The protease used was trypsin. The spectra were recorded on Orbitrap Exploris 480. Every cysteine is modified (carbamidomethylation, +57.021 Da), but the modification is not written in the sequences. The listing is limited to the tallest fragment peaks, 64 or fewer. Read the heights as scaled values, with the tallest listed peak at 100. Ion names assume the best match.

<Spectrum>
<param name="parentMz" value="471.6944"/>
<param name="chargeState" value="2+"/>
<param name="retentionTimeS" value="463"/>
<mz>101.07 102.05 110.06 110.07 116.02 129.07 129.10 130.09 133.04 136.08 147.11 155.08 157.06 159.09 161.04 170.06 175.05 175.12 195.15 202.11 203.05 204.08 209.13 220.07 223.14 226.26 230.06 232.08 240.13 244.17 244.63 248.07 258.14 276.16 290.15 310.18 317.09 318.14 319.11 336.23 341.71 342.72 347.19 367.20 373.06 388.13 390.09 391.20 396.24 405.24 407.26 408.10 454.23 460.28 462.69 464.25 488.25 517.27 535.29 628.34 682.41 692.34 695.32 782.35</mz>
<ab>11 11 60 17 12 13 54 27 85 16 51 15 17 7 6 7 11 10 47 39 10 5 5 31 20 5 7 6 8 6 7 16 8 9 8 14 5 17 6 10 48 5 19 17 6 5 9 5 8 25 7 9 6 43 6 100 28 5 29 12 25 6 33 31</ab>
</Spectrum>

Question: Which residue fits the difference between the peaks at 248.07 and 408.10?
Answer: Here the gap is 160.03, a match for cysteine (C) with carbamidomethylation with its residue mass of 160.03.

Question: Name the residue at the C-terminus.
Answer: Lysine, K.

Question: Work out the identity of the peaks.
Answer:
mz,ion
147.11,y1
310.18,y2
367.20,y3
464.25,y4
535.29,y5
695.32,y6
782.35,y7
248.07,b2
408.10,b3
129.10,y1-H2O
130.09,y1-NH3
230.06,b2-H2O
390.09,b3-H2O
133.04,a1
220.07,a2
462.69,precursor-H2O(2+)
318.14,internal PGY
319.11,internal SCA
136.08,imm. Y

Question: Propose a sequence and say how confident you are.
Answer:
#1 CSCAPGYK	99%

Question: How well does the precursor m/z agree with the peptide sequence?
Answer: Theoretical m/z 471.6940; mass error +0.8 ppm.

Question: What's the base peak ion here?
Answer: m/z 464.25: y4, the last 4 residues (PGYK), charge 1+.

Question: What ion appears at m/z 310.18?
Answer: Identity of m/z 310.18: y2 - the last 2 residues (YK), charge 1+.